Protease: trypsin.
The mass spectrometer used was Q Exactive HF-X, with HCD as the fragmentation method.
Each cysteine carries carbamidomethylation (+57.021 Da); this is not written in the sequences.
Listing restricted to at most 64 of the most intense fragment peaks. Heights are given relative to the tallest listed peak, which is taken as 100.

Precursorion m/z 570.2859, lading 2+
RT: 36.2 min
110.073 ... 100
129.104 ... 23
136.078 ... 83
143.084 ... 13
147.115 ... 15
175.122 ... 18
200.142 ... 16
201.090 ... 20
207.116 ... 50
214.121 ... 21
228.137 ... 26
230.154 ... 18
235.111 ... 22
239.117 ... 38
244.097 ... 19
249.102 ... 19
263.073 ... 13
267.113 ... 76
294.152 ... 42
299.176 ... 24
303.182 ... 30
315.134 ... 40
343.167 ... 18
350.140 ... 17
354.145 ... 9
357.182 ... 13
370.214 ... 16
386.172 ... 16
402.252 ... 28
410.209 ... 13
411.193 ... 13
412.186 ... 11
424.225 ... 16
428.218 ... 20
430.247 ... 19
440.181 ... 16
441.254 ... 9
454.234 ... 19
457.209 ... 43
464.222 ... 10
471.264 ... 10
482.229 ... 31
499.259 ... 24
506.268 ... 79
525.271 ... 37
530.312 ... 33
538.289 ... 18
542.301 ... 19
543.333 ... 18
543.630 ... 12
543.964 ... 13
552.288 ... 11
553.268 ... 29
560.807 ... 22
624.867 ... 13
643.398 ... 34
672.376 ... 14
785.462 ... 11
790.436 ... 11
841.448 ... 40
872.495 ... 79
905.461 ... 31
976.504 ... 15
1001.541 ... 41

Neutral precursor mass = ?
1138.557 Da, where the mass equals 2 times (m/z − 1.00728).

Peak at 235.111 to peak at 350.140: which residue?
The distance between the peaks is 115.029, which fits the residue mass of aspartate (D), 115.027.

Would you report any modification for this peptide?
Yes, it bears oxidation on M4.

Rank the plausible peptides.
YADM[Oxidation]LQVGAR (prob. 99%)

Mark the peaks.
136.078 [imm. Y] | 207.116 [a2] | 643.398 [y6] | 530.312 [y5] | 905.461 [y8] | 303.182 [y3] | 402.252 [y4] | 228.137 [internal VGA] | 235.111 [b2] | 175.122 [y1] | 538.289 [p-CH4SO++] | 350.140 [b3] | 976.504 [y9] | 790.436 [y7]
Another precursor seems to contribute: HESLELPASR (2+), giving 267.113 [b2] | 354.145 [b3] | 430.247 [y4] | 543.333 [y5] | 672.376 [y6] | 785.462 [y7] | 872.495 [y8] | 1001.541 [y9]